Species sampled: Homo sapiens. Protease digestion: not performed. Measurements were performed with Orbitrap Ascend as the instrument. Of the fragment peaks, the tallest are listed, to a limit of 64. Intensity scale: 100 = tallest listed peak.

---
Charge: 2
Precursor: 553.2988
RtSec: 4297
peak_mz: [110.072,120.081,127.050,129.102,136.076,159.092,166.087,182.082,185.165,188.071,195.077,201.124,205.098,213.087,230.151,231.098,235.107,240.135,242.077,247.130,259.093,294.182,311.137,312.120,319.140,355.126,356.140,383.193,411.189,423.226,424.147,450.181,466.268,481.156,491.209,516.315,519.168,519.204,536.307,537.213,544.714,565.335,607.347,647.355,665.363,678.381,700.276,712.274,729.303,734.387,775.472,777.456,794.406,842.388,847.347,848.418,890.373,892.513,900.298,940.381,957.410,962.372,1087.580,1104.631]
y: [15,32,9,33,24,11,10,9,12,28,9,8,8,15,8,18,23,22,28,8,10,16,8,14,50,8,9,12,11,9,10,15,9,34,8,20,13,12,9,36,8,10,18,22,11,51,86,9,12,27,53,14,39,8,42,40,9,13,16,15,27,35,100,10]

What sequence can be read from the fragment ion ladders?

For precursor m/z 553.2988 and charge 2+: neutral mass 1104.583 Da.

From a start of water plus a proton (19.018), the y ions read from the C-terminal end:
y1 166.087: +147.069 = F
y2 294.182: +128.095 = K
y3 423.226: +129.044 = E
y4 536.307: +113.081 = L/I
y5 607.347: +71.040 = A
y6 678.381: +71.034 = A
y7 777.456: +99.075 = V
Subtract the last y ion from the whole peptide (MH+): 328.13 = a stretch of undetermined residues

That gives <328.13>VAALEKF; these steps do not settle the rest. Any L could be I.

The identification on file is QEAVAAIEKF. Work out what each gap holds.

328.13: QEA, 328.138 by calculation
Calculated mass 1104.582 Da; observed 1104.583 Da.

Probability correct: 99%
Fragment ions: 120.081: Imm-F | 166.087: y1 | 294.182: y2 | 311.137: b3-H2O | 312.120: b3-NH3 | 411.189: b4-NH3 | 423.226: y3 | 536.307: y4 | 607.347: y5 | 665.363: b7-H2O | 678.381: y6 | 777.456: y7 | 794.406: b8-H2O
Probably co-isolated: GSDFYSMHY, charge 2, m/z 553.72; its peaks: 182.082: y1 | 319.140: y2 | 450.181: y3 | 537.213: y4 | 700.276: y5 | 847.347: y6 | 962.372: y7